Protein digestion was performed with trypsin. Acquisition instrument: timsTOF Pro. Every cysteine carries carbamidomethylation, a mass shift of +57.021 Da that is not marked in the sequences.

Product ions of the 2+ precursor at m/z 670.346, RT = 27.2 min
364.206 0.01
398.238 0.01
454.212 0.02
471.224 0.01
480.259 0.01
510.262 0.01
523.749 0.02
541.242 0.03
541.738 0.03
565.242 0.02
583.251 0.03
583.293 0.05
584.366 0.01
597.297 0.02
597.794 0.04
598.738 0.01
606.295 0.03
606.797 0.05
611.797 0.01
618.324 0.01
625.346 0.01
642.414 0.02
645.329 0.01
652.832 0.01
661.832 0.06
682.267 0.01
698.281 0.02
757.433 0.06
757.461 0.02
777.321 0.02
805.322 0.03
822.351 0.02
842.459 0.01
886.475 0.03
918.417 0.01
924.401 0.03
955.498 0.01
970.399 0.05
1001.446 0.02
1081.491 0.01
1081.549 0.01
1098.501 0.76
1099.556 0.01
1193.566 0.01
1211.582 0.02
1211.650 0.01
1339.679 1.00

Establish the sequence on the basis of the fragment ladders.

The precursor at m/z 670.346 with charge 2+ has a neutral mass of 1338.677 Da.

Reading the y ions from the C-terminus, with water plus a proton (19.018) as the start:
y ion 454.212: +435.194 = a gap (residues unknown)
y ion 583.251: +129.039 = E
y ion 698.281: +115.030 = D
y ion 1001.446: +303.165 = a mass that would fit F + R
y ion 1098.501: +97.055 = P
y ion 1211.582: +113.081 = L/I
From the last y ion to the intact peptide (MH+): 128.10 = K

Stepping through the b ions from the N-terminus, beginning from a proton (1.007):
b ion 642.414: +641.407 = a gap (residues unknown)
b ion 757.433: +115.019 = D
b ion 886.475: +129.042 = E
b ion 1193.566: +307.091 = a mass that would fit C(+57.02) + F
Whole peptide (MH+, less water) minus the last b ion: 128.11 = K

These singly charged ions give only part of the sequence: KLP{303.165}DE{307.091}K. Leu and Ile weigh the same, so both are written L.

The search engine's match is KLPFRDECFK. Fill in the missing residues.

The gap of 303.165 is FR, calculated 303.170.
The gap of 307.091 is C[+57.0215]F, calculated 307.099.
Its calculated mass is 1338.675 Da, and the precursor gives 1338.677.

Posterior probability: 99%
Peak annotations: y3 = 454.212 | y4 = 583.251 | y5 = 698.281 | y7 = 1001.446 | y8 = 1098.501 | y9 = 1211.582 | y9^2 = 606.295 | b5 = 642.414 | b6 = 757.433 | b7 = 886.475 | b8^2 = 523.749 | b9 = 1193.566 | b9^2 = 597.297 | y4-H2O = 565.242 | y8-NH3 = 1081.491 | y8-NH3^2 = 541.242 | y9-NH3^2 = 597.794 | parent-NH3^2 = 661.832 | parent = 1339.679 | internal-PFRDEC = 805.322